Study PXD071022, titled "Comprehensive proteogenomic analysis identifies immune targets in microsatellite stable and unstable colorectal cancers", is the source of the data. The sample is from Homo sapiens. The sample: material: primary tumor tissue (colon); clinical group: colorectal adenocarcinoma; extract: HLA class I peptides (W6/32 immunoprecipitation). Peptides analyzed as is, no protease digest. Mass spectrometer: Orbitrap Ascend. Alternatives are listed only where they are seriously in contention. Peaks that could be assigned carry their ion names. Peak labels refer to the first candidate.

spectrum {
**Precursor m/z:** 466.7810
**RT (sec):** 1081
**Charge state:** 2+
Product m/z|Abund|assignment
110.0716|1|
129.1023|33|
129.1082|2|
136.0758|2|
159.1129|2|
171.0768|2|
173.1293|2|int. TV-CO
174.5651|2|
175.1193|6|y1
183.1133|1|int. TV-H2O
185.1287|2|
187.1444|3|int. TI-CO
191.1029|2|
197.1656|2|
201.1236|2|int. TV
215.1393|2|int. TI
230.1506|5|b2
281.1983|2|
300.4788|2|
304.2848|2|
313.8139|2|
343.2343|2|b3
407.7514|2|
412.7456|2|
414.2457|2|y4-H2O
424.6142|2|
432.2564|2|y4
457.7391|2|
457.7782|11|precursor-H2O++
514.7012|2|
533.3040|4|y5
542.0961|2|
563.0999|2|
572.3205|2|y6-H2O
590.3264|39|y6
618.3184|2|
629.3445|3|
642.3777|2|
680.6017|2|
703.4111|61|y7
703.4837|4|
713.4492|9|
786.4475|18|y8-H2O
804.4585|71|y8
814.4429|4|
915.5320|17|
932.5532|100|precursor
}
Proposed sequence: KTIGTTVGR (almost certain, 99%)
Precursor error: +2.5 ppm
Matched intensity: 74%
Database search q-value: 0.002
From protein: Fos-related antigen 2 (FOSL2, P15408)
Position in protein: 104-112
Species: Homo sapiens
Precursor neutral mass: 931.547 Da
Order not shown by the fragments: T6-G8